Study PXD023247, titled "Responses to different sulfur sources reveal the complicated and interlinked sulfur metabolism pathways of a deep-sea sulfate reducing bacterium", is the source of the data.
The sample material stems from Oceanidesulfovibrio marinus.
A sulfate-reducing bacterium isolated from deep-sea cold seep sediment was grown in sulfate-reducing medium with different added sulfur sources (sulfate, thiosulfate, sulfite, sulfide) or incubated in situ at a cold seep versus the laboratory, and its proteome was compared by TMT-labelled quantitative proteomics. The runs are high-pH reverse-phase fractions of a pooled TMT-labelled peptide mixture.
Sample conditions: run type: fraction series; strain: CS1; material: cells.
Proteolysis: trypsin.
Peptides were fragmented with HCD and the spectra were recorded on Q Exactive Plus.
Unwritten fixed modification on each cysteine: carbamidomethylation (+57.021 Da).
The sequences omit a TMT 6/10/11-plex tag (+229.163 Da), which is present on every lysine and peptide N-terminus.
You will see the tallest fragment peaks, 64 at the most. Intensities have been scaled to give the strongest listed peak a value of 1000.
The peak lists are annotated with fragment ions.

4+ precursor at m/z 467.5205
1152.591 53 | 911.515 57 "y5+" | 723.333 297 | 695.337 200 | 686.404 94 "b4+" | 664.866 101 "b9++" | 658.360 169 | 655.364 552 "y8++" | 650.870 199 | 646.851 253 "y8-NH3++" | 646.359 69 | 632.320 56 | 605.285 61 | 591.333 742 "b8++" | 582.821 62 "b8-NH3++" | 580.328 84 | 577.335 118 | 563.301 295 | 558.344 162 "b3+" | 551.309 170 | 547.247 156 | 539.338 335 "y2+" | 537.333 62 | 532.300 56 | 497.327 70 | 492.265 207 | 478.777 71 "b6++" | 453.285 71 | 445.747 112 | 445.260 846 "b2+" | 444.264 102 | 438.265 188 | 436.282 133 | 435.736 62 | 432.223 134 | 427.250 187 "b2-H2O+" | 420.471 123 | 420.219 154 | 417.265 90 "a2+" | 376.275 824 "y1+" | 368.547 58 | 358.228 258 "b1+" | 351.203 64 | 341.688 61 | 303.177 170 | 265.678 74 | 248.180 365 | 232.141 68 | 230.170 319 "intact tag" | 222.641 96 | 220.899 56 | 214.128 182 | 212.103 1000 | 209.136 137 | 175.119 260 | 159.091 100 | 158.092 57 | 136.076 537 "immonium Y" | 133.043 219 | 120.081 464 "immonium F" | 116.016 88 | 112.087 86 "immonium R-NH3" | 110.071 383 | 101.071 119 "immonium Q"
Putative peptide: QSLQNRPQFYK
Certainty: very high, 99%
Close rivals: none found
Formula: C79[13C]8H137N21[15N]2O22
Matched intensity: 47%
Measured neutral mass: 1866.053 Da
Order taken from the database: N5-R6, P7-Q8